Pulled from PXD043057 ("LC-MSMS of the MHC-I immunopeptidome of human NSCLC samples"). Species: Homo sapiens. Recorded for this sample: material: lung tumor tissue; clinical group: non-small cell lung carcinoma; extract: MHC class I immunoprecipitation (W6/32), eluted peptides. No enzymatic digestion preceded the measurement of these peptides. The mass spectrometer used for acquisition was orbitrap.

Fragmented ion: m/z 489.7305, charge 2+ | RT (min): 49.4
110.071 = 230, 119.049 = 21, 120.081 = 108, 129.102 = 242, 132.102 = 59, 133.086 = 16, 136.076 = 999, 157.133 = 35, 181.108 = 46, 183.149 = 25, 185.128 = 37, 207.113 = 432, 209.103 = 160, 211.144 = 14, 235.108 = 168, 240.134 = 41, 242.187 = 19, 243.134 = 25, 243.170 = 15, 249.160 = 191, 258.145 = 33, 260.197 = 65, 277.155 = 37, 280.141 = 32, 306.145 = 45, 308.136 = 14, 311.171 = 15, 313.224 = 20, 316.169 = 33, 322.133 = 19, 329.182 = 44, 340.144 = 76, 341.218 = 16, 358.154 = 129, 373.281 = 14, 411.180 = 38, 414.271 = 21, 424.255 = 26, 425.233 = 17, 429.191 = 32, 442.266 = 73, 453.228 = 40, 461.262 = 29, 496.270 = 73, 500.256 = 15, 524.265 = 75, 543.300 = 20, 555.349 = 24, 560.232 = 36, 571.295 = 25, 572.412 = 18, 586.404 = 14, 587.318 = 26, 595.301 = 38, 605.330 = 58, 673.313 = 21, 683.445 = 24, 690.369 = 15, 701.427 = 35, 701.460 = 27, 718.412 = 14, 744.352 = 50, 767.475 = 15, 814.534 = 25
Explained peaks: immonium H 110.071, immonium Y 136.076, int(AL-CO) 157.133, int(AH-CO) 181.108, int(AL) 185.128, a2 207.113, int(AH) 209.103, b2 235.108, int(AHA) 280.141, b3 306.145, int(ALM) 316.169, y3-H2O 340.144, y3 358.154, y4-H2O 411.180, y4 429.191, int(LMAH) 453.228, y5 560.232, y6 673.313, y7 744.352
Best candidate: AYALMAHAM [confident]
Modifications: none; Species: Homo sapiens; Measured neutral mass: 977.446 Da; Order taken from the database: A1-Y2, H7-M9